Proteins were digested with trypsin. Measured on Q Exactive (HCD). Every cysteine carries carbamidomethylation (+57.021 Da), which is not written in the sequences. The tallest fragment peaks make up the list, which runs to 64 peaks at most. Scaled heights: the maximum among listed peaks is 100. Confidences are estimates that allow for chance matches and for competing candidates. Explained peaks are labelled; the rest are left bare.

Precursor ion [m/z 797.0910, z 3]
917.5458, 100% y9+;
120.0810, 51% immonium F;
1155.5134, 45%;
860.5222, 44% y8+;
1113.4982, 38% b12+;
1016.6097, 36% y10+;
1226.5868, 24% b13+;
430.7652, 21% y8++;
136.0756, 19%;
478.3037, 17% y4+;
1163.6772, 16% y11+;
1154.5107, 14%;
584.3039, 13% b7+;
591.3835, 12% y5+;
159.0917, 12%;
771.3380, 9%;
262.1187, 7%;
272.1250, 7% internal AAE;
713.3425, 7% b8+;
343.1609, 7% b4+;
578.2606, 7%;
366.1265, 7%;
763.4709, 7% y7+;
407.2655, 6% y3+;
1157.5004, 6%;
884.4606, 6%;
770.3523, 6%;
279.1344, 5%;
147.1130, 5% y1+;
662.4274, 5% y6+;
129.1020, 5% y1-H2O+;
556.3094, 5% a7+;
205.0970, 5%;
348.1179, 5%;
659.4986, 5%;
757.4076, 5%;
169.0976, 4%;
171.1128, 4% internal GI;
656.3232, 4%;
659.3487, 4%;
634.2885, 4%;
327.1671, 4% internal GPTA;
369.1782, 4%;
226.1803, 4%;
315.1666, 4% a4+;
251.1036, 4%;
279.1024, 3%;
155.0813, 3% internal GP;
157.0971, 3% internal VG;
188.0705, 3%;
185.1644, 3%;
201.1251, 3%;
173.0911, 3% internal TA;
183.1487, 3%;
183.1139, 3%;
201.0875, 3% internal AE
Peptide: AAAEAGIEGLDDLFVGPTAIAFIK - high, 99%
Mods: none; Theoretical neutral mass: 2388.2577 Da; Precursor mass error: -2.7 ppm; Matched intensity: 68%; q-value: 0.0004; Residues whose order the peaks leave open: A1-E4, A5-I7, G9-D12, F22-I23